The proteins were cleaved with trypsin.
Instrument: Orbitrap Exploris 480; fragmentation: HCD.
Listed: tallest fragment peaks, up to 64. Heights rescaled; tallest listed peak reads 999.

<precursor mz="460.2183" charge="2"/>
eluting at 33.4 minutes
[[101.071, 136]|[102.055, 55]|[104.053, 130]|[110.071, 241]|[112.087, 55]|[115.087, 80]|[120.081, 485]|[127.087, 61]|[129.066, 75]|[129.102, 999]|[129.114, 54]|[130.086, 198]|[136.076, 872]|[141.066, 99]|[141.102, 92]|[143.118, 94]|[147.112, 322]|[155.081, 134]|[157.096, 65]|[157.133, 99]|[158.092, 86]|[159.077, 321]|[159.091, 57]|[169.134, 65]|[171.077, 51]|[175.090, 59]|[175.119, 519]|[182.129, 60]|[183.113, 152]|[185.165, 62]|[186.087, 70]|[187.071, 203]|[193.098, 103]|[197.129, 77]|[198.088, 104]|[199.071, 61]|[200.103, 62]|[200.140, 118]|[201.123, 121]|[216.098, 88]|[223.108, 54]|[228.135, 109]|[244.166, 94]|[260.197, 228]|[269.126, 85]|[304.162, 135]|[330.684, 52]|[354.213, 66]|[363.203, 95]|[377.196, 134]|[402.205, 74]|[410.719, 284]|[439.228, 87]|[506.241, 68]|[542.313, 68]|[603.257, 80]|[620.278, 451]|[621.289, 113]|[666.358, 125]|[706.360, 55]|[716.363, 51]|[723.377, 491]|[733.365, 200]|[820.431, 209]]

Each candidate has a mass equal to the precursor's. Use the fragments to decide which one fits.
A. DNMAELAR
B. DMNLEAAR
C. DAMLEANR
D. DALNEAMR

Option D.

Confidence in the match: 0.99
What each peak is: Imm-E 102.055, Imm-M 104.053, Imm-R-NH3 112.087, Imm-R 129.114, y1-NH3+ 158.092, a2+ 159.077, y1+ 175.119, b2+ 187.071, y3+ 377.196, y4+ 506.241, y5-NH3+ 603.257, y5+ 620.278, y6+ 733.365